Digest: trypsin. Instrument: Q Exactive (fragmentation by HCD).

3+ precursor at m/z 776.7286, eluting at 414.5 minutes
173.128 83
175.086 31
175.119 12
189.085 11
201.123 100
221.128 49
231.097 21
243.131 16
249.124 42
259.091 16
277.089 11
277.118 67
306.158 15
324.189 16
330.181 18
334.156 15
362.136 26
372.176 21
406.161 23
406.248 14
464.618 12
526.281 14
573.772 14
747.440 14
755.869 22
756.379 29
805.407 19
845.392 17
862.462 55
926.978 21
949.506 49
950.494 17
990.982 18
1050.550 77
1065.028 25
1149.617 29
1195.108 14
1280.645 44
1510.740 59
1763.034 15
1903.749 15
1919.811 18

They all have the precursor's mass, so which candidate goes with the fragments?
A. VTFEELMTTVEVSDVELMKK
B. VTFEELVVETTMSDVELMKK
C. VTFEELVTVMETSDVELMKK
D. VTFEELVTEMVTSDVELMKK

Final answer: D, VTFEELVTEMVTSDVELMKK. Matched b and y fragment ions: 7 for A, 9 for B, 10 for C and 12 for D.

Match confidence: 99%
Fragment ions:
y3+: 406.248
y6+: 747.440
y7+: 862.462
y8+: 949.506
y9+: 1050.550
y10+: 1149.617
y11+: 1280.645
y13+: 1510.740
y13++: 755.869
y14++: 805.407
y17++: 990.982
b2+: 201.123
b3-H2O+: 330.181
a2+: 173.128
internal-TS: 189.085
internal-TF-CO: 221.128
internal-TE: 231.097
internal-EL: 243.131
internal-TF: 249.124
internal-EE: 259.091
internal-FE: 277.118
internal-TEM: 362.136
internal-EEL: 372.176
internal-FEE: 406.161